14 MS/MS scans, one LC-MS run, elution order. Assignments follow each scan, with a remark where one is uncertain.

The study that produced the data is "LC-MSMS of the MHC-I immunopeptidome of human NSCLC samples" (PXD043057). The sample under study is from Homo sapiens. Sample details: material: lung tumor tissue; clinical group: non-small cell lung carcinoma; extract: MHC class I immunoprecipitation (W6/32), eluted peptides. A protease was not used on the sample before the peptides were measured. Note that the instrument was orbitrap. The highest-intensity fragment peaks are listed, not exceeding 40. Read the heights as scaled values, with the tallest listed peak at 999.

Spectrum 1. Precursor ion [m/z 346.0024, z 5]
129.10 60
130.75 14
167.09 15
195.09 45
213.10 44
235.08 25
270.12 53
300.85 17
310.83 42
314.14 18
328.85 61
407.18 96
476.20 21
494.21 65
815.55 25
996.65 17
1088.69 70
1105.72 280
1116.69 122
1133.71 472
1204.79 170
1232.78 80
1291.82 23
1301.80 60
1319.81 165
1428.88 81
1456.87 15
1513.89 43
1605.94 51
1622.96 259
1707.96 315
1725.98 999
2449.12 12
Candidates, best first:
  RKTRKLRGHVSHGHG (prob. 90%)
Formula: C72H124N32O18; Intensity explained: 74%; Backbone bonds with an ion: 6 of 14; Protein: Large ribosomal subunit protein uL15 (RPL27A, P46776); Position in protein: 6-20; Organism: Homo sapiens; Order taken from the database: R1-G8, H14-G15
Peak labels:
129.10 60 n/a
130.75 14 n/a
167.09 15 n/a
195.09 45 y2-H2O
213.10 44 y2
235.08 25 n/a
270.12 53 y3
300.85 17 n/a
310.83 42 n/a
314.14 18 n/a
328.85 61 n/a
407.18 96 y4
476.20 21 y5-H2O
494.21 65 y5
815.55 25 n/a
996.65 17 b8
1088.69 70 n/a
1105.72 280 a9
1116.69 122 b9-NH3
1133.71 472 b9
1204.79 170 a10
1232.78 80 b10
1291.82 23 a11
1301.80 60 b11-H2O
1319.81 165 b11
1428.88 81 a12
1456.87 15 b12
1513.89 43 b13
1605.94 51 n/a
1622.96 259 n/a
1707.96 315 n/a
1725.98 999 p
2449.12 12 n/a

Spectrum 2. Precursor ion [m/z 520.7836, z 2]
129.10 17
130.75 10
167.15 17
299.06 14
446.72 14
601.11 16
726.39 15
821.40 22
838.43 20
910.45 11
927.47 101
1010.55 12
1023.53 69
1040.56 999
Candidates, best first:
  SARHRTEAL (prob. 90%)
Formula: C42H73N17O14; Intensity explained: 80%; Backbone bonds with an ion: 2 of 8; Protein: Laminin subunit beta-2 (LAMB2, P55268); Position in protein: 1363-1371; Organism: Homo sapiens; Order taken from the database: S1-R3, H4-E7, A8-L9
Peak labels:
129.10 17 n/a
130.75 10 n/a
167.15 17 n/a
299.06 14 n/a
446.72 14 b8-NH3^2
601.11 16 n/a
726.39 15 y6
821.40 22 b7-NH3
838.43 20 b7
910.45 11 n/a
927.47 101 n/a
1010.55 12 n/a
1023.53 69 n/a
1040.56 999 p

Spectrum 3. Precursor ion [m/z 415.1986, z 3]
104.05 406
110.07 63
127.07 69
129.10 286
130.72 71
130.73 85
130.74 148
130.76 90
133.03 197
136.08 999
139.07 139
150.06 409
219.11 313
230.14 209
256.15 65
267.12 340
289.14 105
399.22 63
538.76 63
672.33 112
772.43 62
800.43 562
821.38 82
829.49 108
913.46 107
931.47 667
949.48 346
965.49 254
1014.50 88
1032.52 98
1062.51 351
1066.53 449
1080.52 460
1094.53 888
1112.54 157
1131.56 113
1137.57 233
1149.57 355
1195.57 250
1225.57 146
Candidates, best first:
  YMKKREEEM (prob. 99%)
Formula: C52H86N14O17S2; Intensity explained: 57%; Backbone bonds with an ion: 5 of 8; Protein: Transmembrane emp24 domain-containing protein 10 (TMED10, P49755); Position in protein: 167-175; Organism: Homo sapiens; Order taken from the database: K4-E7
Peak labels:
104.05 406 imm. M
110.07 63 n/a
127.07 69 n/a
129.10 286 n/a
130.72 71 n/a
130.73 85 n/a
130.74 148 n/a
130.76 90 n/a
133.03 197 n/a
136.08 999 imm. Y
139.07 139 n/a
150.06 409 y1
219.11 313 n/a
230.14 209 n/a
256.15 65 n/a
267.12 340 a2
289.14 105 n/a
399.22 63 n/a
538.76 63 b8-H2O^2
672.33 112 n/a
772.43 62 n/a
800.43 562 n/a
821.38 82 y6
829.49 108 n/a
913.46 107 n/a
931.47 667 y7-H2O
949.48 346 y7
965.49 254 b7
1014.50 88 n/a
1032.52 98 n/a
1062.51 351 y8-H2O
1066.53 449 a8
1080.52 460 y8
1094.53 888 b8
1112.54 157 n/a
1131.56 113 n/a
1137.57 233 n/a
1149.57 355 n/a
1195.57 250 n/a
1225.57 146 n/a

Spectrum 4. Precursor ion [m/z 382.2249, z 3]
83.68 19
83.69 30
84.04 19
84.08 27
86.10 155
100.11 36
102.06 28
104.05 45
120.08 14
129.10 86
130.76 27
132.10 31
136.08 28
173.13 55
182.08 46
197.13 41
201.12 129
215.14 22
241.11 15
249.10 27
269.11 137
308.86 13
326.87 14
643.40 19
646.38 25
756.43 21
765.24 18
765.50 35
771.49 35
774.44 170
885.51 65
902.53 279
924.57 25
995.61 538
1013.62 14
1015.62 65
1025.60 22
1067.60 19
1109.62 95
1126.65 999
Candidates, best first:
  ELKQRLRAM (prob. 99%)
Formula: C48H89N17O13S; Intensity explained: 42%; Backbone bonds with an ion: 6 of 8; Protein: 5-formyltetrahydrofolate cyclo-ligase (MTHFS, P49914); Position in protein: 16-24; Organism: Homo sapiens; Order taken from the database: R5-R7
Peak labels:
83.68 19 n/a
83.69 30 n/a
84.04 19 imm. E-H2O
84.08 27 imm. K-NH3
86.10 155 imm. L/I
100.11 36 n/a
102.06 28 a1
104.05 45 imm. M
120.08 14 n/a
129.10 86 n/a
130.76 27 n/a
132.10 31 n/a
136.08 28 n/a
173.13 55 n/a
182.08 46 n/a
197.13 41 n/a
201.12 129 n/a
215.14 22 a2
241.11 15 n/a
249.10 27 n/a
269.11 137 n/a
308.86 13 n/a
326.87 14 n/a
643.40 19 n/a
646.38 25 y5
756.43 21 n/a
765.24 18 n/a
765.50 35 n/a
771.49 35 n/a
774.44 170 y6
885.51 65 y7-NH3
902.53 279 y7
924.57 25 b7
995.61 538 b8
1013.62 14 n/a
1015.62 65 y8
1025.60 22 n/a
1067.60 19 n/a
1109.62 95 n/a
1126.65 999 n/a

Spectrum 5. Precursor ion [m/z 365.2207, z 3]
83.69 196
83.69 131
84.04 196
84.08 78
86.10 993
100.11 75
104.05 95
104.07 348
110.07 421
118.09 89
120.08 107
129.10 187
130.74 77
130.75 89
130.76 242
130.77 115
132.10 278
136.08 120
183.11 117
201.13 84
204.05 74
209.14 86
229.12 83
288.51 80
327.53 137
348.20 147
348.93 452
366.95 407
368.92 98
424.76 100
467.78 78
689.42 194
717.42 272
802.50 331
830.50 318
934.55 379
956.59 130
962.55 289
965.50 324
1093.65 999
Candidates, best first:
  HVKEQRLAL (prob. 30%)
Peak labels:
83.69 196 n/a
83.69 131 n/a
84.04 196 imm. E-H2O
84.08 78 imm. K-NH3
86.10 993 imm. L/I
100.11 75 n/a
104.05 95 n/a
104.07 348 n/a
110.07 421 imm. H
118.09 89 n/a
120.08 107 n/a
129.10 187 n/a
130.74 77 n/a
130.75 89 n/a
130.76 242 n/a
130.77 115 n/a
132.10 278 y1
136.08 120 n/a
183.11 117 n/a
201.13 84 n/a
204.05 74 n/a
209.14 86 a2
229.12 83 n/a
288.51 80 n/a
327.53 137 n/a
348.20 147 b3-NH3
348.93 452 n/a
366.95 407 n/a
368.92 98 n/a
424.76 100 n/a
467.78 78 n/a
689.42 194 n/a
717.42 272 n/a
802.50 331 n/a
830.50 318 n/a
934.55 379 a8
956.59 130 y8
962.55 289 b8
965.50 324 n/a
1093.65 999 p

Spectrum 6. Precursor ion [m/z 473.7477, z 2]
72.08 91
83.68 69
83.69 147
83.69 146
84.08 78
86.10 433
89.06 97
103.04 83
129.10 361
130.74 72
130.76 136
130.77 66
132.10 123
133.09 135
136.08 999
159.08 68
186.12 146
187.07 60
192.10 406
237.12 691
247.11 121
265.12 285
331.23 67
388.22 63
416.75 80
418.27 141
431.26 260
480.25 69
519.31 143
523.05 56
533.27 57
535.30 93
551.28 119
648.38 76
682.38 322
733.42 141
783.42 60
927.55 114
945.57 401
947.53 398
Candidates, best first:
  YTYTSKAL (prob. 99%)
Formula: C44H67N9O14; Intensity explained: 48%; Backbone bonds with an ion: 6 of 7; Protein: Kelch-like protein 6 (KLHL6, Q8WZ60); Position in protein: 129-136; Organism: Homo sapiens; Order taken from the database: K6-A7
Peak labels:
72.08 91 n/a
83.68 69 n/a
83.69 147 n/a
83.69 146 n/a
84.08 78 imm. K-NH3
86.10 433 imm. L/I
89.06 97 n/a
103.04 83 n/a
129.10 361 n/a
130.74 72 n/a
130.76 136 n/a
130.77 66 n/a
132.10 123 y1
133.09 135 n/a
136.08 999 imm. Y
159.08 68 n/a
186.12 146 n/a
187.07 60 n/a
192.10 406 n/a
237.12 691 a2
247.11 121 b2-H2O
265.12 285 b2
331.23 67 y3
388.22 63 internal-TSKA
416.75 80 n/a
418.27 141 y4
431.26 260 n/a
480.25 69 internal-YTSK
519.31 143 y5
523.05 56 n/a
533.27 57 n/a
535.30 93 n/a
551.28 119 n/a
648.38 76 n/a
682.38 322 y6
733.42 141 n/a
783.42 60 y7
927.55 114 n/a
945.57 401 n/a
947.53 398 n/a

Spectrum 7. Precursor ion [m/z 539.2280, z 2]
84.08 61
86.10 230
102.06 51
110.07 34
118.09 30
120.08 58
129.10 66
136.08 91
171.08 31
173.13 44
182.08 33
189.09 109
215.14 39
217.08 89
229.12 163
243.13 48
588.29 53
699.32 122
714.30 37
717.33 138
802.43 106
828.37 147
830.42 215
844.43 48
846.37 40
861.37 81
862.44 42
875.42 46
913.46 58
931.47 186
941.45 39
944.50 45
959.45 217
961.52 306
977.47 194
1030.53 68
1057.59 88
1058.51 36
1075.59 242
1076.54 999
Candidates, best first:
  SEFDSEHNL (prob. 90%)
Formula: C45H64N12O19; Intensity explained: 18%; Backbone bonds with an ion: 2 of 8; Protein: RAS protein activator like-3 (RASAL3, Q86YV0); Position in protein: 945-953; Organism: Homo sapiens; Order taken from the database: S1-E2, D4-L9
Peak labels:
84.08 61 n/a
86.10 230 imm. L/I
102.06 51 imm. E
110.07 34 imm. H
118.09 30 n/a
120.08 58 imm. F
129.10 66 n/a
136.08 91 n/a
171.08 31 n/a
173.13 44 n/a
182.08 33 n/a
189.09 109 a2
215.14 39 n/a
217.08 89 b2
229.12 163 y2-NH3
243.13 48 n/a
588.29 53 n/a
699.32 122 n/a
714.30 37 y6
717.33 138 n/a
802.43 106 n/a
828.37 147 n/a
830.42 215 n/a
844.43 48 n/a
846.37 40 n/a
861.37 81 y7
862.44 42 n/a
875.42 46 n/a
913.46 58 n/a
931.47 186 n/a
941.45 39 n/a
944.50 45 n/a
959.45 217 n/a
961.52 306 n/a
977.47 194 n/a
1030.53 68 n/a
1057.59 88 n/a
1058.51 36 n/a
1075.59 242 n/a
1076.54 999 n/a
Likely also present: DMRGKELEV, 2+, precursor 538.77. Ions: 118.09 = y1 | 588.29 = b5 | 717.33 = b6 | 830.42 = b7 | 961.52 = y8

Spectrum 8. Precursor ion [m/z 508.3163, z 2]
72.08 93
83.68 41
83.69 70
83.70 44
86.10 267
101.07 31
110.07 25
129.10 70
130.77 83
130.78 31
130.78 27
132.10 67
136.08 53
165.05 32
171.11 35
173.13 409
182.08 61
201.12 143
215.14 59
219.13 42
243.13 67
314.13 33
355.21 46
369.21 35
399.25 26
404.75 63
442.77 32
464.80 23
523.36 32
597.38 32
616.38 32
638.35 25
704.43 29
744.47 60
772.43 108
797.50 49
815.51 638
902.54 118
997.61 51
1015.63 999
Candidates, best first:
  SIAKRLQSI (prob. 85%)
Formula: C44H82N14O13; Intensity explained: 67%; Backbone bonds with an ion: 6 of 8; Order taken from the database: R5-Q7
Peak labels:
72.08 93 n/a
83.68 41 n/a
83.69 70 n/a
83.70 44 n/a
86.10 267 imm. L/I
101.07 31 imm. Q
110.07 25 n/a
129.10 70 n/a
130.77 83 n/a
130.78 31 n/a
130.78 27 n/a
132.10 67 y1
136.08 53 n/a
165.05 32 n/a
171.11 35 n/a
173.13 409 a2
182.08 61 n/a
201.12 143 b2
215.14 59 n/a
219.13 42 y2
243.13 67 n/a
314.13 33 n/a
355.21 46 n/a
369.21 35 n/a
399.25 26 b7^2
404.75 63 n/a
442.77 32 b8^2
464.80 23 y8^2
523.36 32 n/a
597.38 32 n/a
616.38 32 y5
638.35 25 n/a
704.43 29 n/a
744.47 60 y6
772.43 108 n/a
797.50 49 b7
815.51 638 y7
902.54 118 n/a
997.61 51 n/a
1015.63 999 p

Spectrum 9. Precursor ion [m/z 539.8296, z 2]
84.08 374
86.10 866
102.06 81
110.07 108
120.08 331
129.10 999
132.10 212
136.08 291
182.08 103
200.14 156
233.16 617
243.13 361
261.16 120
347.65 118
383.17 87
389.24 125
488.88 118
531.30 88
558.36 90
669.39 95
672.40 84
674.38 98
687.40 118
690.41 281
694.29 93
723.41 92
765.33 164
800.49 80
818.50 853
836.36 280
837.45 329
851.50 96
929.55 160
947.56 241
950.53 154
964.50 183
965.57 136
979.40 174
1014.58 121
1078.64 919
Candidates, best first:
  FIKTTVKEL (prob. 99%)
Formula: C51H87N11O14; Intensity explained: 48%; Backbone bonds with an ion: 4 of 8; Protein: Protein DEK (DEK, P35659); Position in protein: 365-373; Organism: Homo sapiens; Order taken from the database: F1-I2, K3-V6
Peak labels:
84.08 374 imm. K-NH3
86.10 866 imm. L/I
102.06 81 imm. E
110.07 108 n/a
120.08 331 imm. F
129.10 999 n/a
132.10 212 y1
136.08 291 n/a
182.08 103 n/a
200.14 156 n/a
233.16 617 a2
243.13 361 y2-H2O
261.16 120 b2
347.65 118 n/a
383.17 87 n/a
389.24 125 y3
488.88 118 n/a
531.30 88 n/a
558.36 90 n/a
669.39 95 n/a
672.40 84 b6-H2O
674.38 98 n/a
687.40 118 n/a
690.41 281 b6
694.29 93 n/a
723.41 92 n/a
765.33 164 n/a
800.49 80 b7-H2O
818.50 853 b7
836.36 280 n/a
837.45 329 n/a
851.50 96 n/a
929.55 160 b8-H2O
947.56 241 b8
950.53 154 n/a
964.50 183 n/a
965.57 136 n/a
979.40 174 n/a
1014.58 121 n/a
1078.64 919 n/a

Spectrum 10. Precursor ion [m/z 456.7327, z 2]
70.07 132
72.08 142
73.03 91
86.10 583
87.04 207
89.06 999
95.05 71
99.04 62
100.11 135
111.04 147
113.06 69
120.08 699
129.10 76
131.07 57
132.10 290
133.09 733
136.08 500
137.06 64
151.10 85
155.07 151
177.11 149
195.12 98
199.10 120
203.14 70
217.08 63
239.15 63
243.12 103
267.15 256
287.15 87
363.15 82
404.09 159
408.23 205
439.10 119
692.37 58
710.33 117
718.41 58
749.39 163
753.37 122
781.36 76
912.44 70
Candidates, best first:
  YGFRGEAL (prob. 98%)
Formula: C42H61N11O12; Intensity explained: 36%; Backbone bonds with an ion: 4 of 7; Order taken from the database: F3-E6
Peak labels:
70.07 132 n/a
72.08 142 n/a
73.03 91 n/a
86.10 583 imm. L/I
87.04 207 n/a
89.06 999 n/a
95.05 71 n/a
99.04 62 n/a
100.11 135 n/a
111.04 147 n/a
113.06 69 n/a
120.08 699 imm. F
129.10 76 n/a
131.07 57 n/a
132.10 290 y1
133.09 733 n/a
136.08 500 imm. Y
137.06 64 n/a
151.10 85 n/a
155.07 151 n/a
177.11 149 n/a
195.12 98 n/a
199.10 120 n/a
203.14 70 y2
217.08 63 n/a
239.15 63 n/a
243.12 103 n/a
267.15 256 n/a
287.15 87 n/a
363.15 82 n/a
404.09 159 n/a
408.23 205 n/a
439.10 119 n/a
692.37 58 y6
710.33 117 b6
718.41 58 n/a
749.39 163 y7
753.37 122 a7
781.36 76 b7
912.44 70 n/a

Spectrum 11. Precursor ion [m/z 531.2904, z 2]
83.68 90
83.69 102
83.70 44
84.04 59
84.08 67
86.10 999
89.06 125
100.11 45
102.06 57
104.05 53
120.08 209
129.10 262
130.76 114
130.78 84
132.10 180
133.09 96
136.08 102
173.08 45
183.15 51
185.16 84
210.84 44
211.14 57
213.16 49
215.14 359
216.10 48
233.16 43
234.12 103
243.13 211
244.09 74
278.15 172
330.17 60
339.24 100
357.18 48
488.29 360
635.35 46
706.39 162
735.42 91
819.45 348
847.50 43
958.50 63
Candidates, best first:
  LESMIPIKM (prob. 98%)
Formula: C47H84N10O13S2; Intensity explained: 55%; Backbone bonds with an ion: 4 of 8; Protein: Protein YIPF3 (YIPF3, Q9GZM5); Position in protein: 134-142; Organism: Homo sapiens; Order taken from the database: L1-E2, M4-I5, P6-I7, K8-M9
Peak labels:
83.68 90 n/a
83.69 102 n/a
83.70 44 n/a
84.04 59 imm. E-H2O
84.08 67 imm. K-NH3
86.10 999 imm. L/I
89.06 125 n/a
100.11 45 n/a
102.06 57 imm. E
104.05 53 imm. M
120.08 209 n/a
129.10 262 n/a
130.76 114 n/a
130.78 84 n/a
132.10 180 n/a
133.09 96 n/a
136.08 102 n/a
173.08 45 n/a
183.15 51 internal-IP-CO
185.16 84 n/a
210.84 44 n/a
211.14 57 internal-IP
213.16 49 n/a
215.14 359 a2
216.10 48 n/a
233.16 43 n/a
234.12 103 n/a
243.13 211 b2
244.09 74 n/a
278.15 172 y2
330.17 60 b3
339.24 100 internal-PIK
357.18 48 n/a
488.29 360 y4
635.35 46 n/a
706.39 162 n/a
735.42 91 n/a
819.45 348 y7
847.50 43 n/a
958.50 63 n/a

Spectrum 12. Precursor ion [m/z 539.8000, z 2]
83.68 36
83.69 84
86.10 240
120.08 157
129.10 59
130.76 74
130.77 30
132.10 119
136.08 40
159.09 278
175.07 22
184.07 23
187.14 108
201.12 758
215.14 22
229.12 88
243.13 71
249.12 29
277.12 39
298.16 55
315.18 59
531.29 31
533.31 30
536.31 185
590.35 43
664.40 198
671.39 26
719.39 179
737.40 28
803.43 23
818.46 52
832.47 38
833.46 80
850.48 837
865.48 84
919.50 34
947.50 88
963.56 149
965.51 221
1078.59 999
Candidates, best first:
  DIWKKFEL (prob. 99%)
Formula: C53H79N11O13; Intensity explained: 81%; Backbone bonds with an ion: 7 of 7; Order taken from the database: none
Peak labels:
83.68 36 n/a
83.69 84 n/a
86.10 240 imm. L/I
120.08 157 imm. F
129.10 59 n/a
130.76 74 n/a
130.77 30 n/a
132.10 119 y1
136.08 40 n/a
159.09 278 imm. W
175.07 22 n/a
184.07 23 n/a
187.14 108 n/a
201.12 758 a2
215.14 22 n/a
229.12 88 b2
243.13 71 y2-H2O
249.12 29 internal-FE-CO
277.12 39 internal-FE
298.16 55 n/a
315.18 59 internal-WK
531.29 31 p-NH3^2
533.31 30 internal-KKFE
536.31 185 y4
590.35 43 internal-WKKF
664.40 198 y5
671.39 26 b5
719.39 179 n/a
737.40 28 n/a
803.43 23 n/a
818.46 52 b6
832.47 38 y6-H2O
833.46 80 y6-NH3
850.48 837 y6
865.48 84 n/a
919.50 34 a7
947.50 88 b7
963.56 149 y7
965.51 221 n/a
1078.59 999 p

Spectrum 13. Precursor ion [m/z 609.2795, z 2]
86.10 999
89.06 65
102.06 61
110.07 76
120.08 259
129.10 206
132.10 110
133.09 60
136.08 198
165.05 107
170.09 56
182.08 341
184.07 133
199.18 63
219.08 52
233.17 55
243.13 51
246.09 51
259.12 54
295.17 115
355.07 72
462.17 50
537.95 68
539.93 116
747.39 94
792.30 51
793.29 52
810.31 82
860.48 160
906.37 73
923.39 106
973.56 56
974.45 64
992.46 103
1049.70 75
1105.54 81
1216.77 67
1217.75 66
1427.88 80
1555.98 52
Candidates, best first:
  NMDTFSNLLY (prob. 99%)
Formula: C54H80N12O18S; Intensity explained: 51%; Backbone bonds with an ion: 5 of 9; Protein: Cell division cycle protein 23 homolog (CDC23, Q9UJX2); Position in protein: 299-308; Organism: Homo sapiens; Order taken from the database: N1-M2, D3-T4, F5-N7
Peak labels:
86.10 999 imm. L/I
89.06 65 n/a
102.06 61 n/a
110.07 76 n/a
120.08 259 imm. F
129.10 206 n/a
132.10 110 n/a
133.09 60 n/a
136.08 198 imm. Y
165.05 107 n/a
170.09 56 n/a
182.08 341 y1
184.07 133 n/a
199.18 63 n/a
219.08 52 n/a
233.17 55 n/a
243.13 51 n/a
246.09 51 b2
259.12 54 n/a
295.17 115 y2
355.07 72 n/a
462.17 50 b4
537.95 68 n/a
539.93 116 n/a
747.39 94 n/a
792.30 51 b7-H2O
793.29 52 b7-NH3
810.31 82 b7
860.48 160 n/a
906.37 73 b8-NH3
923.39 106 b8
973.56 56 n/a
974.45 64 n/a
992.46 103 n/a
1049.70 75 n/a
1105.54 81 n/a
1216.77 67 n/a
1217.75 66 n/a
1427.88 80 n/a
1555.98 52 n/a

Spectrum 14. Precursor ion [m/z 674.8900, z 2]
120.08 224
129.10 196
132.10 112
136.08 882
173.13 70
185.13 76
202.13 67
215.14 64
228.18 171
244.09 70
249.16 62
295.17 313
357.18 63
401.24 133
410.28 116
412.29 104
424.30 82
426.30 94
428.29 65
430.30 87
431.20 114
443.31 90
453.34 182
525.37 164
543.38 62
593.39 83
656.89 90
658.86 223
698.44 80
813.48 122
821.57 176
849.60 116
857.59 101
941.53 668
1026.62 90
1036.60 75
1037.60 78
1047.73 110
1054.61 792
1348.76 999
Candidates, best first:
  KLLETIDQLYL (prob. 99%)
Formula: C63H105N13O19; Intensity explained: 46%; Backbone bonds with an ion: 5 of 10; Protein: Alpha-actinin-1 (ACTN1, P12814); Position in protein: 502-512; Organism: Homo sapiens; Order taken from the database: K1-I6
Peak labels:
120.08 224 n/a
129.10 196 n/a
132.10 112 y1
136.08 882 imm. Y
173.13 70 n/a
185.13 76 n/a
202.13 67 n/a
215.14 64 internal-TI
228.18 171 n/a
244.09 70 internal-DQ
249.16 62 n/a
295.17 313 y2
357.18 63 internal-IDQ
401.24 133 n/a
410.28 116 n/a
412.29 104 n/a
424.30 82 n/a
426.30 94 n/a
428.29 65 n/a
430.30 87 n/a
431.20 114 n/a
443.31 90 n/a
453.34 182 n/a
525.37 164 n/a
543.38 62 n/a
593.39 83 n/a
656.89 90 n/a
658.86 223 n/a
698.44 80 b6
813.48 122 b7
821.57 176 n/a
849.60 116 n/a
857.59 101 n/a
941.53 668 b8
1026.62 90 a9
1036.60 75 b9-H2O
1037.60 78 b9-NH3
1047.73 110 n/a
1054.61 792 b9
1348.76 999 n/a